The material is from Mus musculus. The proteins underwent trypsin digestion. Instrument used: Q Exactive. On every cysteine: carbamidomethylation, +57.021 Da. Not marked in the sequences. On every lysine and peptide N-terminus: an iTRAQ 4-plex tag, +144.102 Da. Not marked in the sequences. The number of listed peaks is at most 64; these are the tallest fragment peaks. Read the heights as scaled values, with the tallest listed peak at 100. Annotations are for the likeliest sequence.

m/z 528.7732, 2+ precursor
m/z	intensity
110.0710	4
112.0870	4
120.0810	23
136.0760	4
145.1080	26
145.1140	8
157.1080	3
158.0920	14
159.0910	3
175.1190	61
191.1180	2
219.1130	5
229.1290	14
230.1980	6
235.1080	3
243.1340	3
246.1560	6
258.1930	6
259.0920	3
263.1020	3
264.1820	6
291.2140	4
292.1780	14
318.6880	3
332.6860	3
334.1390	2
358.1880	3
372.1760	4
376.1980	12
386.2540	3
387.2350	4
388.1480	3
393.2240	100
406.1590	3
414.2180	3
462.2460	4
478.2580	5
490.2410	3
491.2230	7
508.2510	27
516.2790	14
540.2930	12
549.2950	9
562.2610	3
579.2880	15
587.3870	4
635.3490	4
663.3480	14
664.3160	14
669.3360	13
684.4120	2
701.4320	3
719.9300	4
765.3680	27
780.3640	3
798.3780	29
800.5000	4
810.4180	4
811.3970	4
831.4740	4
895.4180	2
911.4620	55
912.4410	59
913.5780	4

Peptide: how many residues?
The peptide has 7 residues.

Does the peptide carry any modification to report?
Yes, it has deamidation on N4.

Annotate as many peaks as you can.
175.1190: y1, 246.1560: y2, 393.2240: y3, 508.2510: y4, 579.2880: y5, 765.3680: y6, 292.1780: b1, 478.2580: b2, 549.2950: b3, 664.3160: b4, 811.3970: b5, 157.1080: y1-18, 158.0920: y1-17, 229.1290: y2-17, 376.1980: y3-17, 490.2410: y4-18, 491.2230: y4-17, 562.2610: y5-17, 264.1820: a1, 191.1180: FA-28 internal, 219.1130: FA internal, 235.1080: N(deam)F-28 internal, 263.1020: N(deam)F internal, 334.1390: AN(deam)F internal, 112.0870: imm R-17, 120.0810: imm F, 159.0910: imm W, 145.1080: whole tag

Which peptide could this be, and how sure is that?
FWAN(deam)FAR (0.99)